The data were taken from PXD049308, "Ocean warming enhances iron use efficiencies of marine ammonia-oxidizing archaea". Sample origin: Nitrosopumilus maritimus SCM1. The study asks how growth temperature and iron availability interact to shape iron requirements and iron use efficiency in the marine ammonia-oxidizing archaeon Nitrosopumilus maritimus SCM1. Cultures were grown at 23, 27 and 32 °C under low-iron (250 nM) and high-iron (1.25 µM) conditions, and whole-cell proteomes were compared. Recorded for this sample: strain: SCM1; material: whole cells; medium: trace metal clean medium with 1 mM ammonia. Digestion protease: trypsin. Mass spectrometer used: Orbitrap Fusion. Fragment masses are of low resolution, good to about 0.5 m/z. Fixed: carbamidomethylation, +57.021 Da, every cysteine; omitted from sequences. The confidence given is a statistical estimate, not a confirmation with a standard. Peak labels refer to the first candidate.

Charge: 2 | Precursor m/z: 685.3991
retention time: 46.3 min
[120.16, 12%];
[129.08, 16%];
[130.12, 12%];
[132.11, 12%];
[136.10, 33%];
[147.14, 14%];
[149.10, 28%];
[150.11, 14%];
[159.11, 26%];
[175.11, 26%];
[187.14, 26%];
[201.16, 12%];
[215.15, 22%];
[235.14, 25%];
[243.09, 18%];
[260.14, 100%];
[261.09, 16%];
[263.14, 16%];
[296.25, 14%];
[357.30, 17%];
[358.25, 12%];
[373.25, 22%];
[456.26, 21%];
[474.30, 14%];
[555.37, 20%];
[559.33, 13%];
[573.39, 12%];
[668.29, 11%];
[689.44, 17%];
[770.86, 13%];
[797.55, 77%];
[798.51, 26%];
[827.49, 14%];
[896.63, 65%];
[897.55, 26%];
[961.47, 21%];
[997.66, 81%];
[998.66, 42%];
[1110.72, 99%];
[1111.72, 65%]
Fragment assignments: y1 = 175.11, y7 = 797.55, y8 = 896.63, y9 = 997.66, y10 = 1110.72, b2 = 260.14, b3 = 373.25, b5 = 573.39, b2-17 = 243.09, b5-18 = 555.37, b4-18 or y4-18 = 456.26, b4 or y4 = 474.30, y7+i = 798.51, y8+i = 897.55, y9+i = 998.66, y10+i = 1111.72
Sequence: MQLTVLPLLADR
Assignment confidence: 0.99
Other contenders: none found
Calculated monoisotopic mass: 1368.7799 Da
Mass error: +2.7 ppm
Share of listed intensity explained: 63%
Backbone bonds with an ion: 5 of 11
Protein match: Uncharacterized conserved protein UCP005026 (Nmar_0419, A9A5B6)
Organism: Nitrosopumilus maritimus
Measured neutral mass: 1368.784 Da
Order not shown by the fragments: M1-Q2, L6-D11